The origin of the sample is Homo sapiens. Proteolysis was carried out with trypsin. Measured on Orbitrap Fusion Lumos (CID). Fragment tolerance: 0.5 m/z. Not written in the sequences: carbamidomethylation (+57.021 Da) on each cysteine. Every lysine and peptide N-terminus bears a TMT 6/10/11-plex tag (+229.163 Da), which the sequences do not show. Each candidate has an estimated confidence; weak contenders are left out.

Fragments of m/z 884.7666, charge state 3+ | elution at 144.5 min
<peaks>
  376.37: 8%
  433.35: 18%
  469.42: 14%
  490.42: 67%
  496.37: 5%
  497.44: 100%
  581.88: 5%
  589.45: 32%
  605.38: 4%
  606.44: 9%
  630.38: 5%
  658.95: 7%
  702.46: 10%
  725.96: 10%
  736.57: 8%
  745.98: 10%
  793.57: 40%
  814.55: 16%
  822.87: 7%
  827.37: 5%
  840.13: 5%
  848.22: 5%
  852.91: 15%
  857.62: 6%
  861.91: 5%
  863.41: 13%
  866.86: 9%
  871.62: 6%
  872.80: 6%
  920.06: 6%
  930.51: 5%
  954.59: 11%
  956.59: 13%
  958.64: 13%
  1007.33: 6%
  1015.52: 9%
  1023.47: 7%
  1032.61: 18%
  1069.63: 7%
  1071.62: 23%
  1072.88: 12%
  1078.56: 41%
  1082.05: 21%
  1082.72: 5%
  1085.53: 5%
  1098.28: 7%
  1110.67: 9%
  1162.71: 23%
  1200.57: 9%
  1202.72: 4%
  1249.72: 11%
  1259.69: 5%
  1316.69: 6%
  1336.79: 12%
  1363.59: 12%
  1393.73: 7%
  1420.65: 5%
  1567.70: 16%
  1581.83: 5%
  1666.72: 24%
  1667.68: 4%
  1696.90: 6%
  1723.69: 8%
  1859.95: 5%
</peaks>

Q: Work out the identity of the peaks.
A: 376.37 y1 +K; 433.35 y2 +G; 490.42 y3 +G; 589.45 y4 +V; 736.57 y5 +M[Oxidation]; 793.57 y6 +G; 956.59 y7 +Y; 1071.62 y8 +D; 1202.72 y9 +M; 1259.69 y10 +G; 630.38 y10++; 1316.69 y11 +G; 658.95 y11++; 702.46 y12++ +S; 745.98 y13++ +S; 848.22 y15++ +GF; 920.06 y17++ +GS; 1078.56 y20++ +PGY; 497.44 b3 +GPI; 814.55 b6 +PGY; 871.62 b7 +G; 958.64 b8 +S; 1015.52 b9 +G; 1162.71 b10 +F; 581.88 b10++; 1249.72 b11 +S; 1336.79 b12 +S; 1393.73 b13 +G; 725.96 b14++ +G; 1581.83 b15 +M; 1696.90 b16 +D; 1859.95 b17 +Y; 1032.61 b19++ +GM[Oxidation]; 1082.05 b20++ +V; 1110.67 b21++ +G; 1069.63 y20-H2O++; 840.13 b16-H2O++; 1023.47 b19-H2O++; 469.42 a3

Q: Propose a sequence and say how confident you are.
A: GPIPGYGSGFSSGGMDYGM[Oxidation]VGGK
Confidence in the match: very strong, 99%

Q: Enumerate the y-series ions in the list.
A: y1, y2, y3, y4, y5, y6, y7, y8, y9, y10, y11, y12, y13, y15, y17 and y20.

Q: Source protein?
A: Trinucleotide repeat-containing gene 6B protein (TNRC6B, Q9UPQ9), residues 1366 to 1388.

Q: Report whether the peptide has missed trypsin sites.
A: Zero.